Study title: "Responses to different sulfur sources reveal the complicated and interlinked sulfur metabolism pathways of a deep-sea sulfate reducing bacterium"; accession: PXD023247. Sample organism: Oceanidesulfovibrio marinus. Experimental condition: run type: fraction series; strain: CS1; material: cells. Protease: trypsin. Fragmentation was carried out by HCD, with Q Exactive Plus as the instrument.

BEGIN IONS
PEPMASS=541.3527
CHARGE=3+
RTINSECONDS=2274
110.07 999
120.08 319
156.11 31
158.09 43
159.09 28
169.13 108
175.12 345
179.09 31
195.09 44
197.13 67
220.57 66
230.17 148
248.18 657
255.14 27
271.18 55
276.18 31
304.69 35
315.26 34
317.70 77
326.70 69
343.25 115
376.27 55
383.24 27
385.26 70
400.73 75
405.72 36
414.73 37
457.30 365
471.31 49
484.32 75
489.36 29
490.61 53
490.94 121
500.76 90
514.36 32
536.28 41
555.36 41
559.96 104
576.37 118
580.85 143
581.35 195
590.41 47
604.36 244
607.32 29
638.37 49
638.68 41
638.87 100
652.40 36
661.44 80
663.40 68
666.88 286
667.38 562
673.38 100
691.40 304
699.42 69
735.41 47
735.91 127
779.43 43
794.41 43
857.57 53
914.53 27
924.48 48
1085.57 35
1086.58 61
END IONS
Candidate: [TMT6plex]-LAHTLPVATLK[TMT6plex] - 0.99
Molecular formula: C70[13C]8H134N16[15N]2O18
Precursor error: +1.9 ppm
Intensity explained: 24%
Backbone bonds with an ion: 8 of 10
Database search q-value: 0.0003
Measured neutral mass: 1621.036 Da
Residues the ladder does not order: A2-H3, P6-V7
Labelled peaks: 110.07: H immonium, 230.17: tag ion, 276.18: b3^2+, 315.26: a1, 317.70: b4-18^2+, 326.70: b4^2+, 343.25: b1, 376.27: y1, 383.24: b5^2+, 489.36: y2, 590.41: y3, 652.40: b4, 661.44: y4, 857.57: y6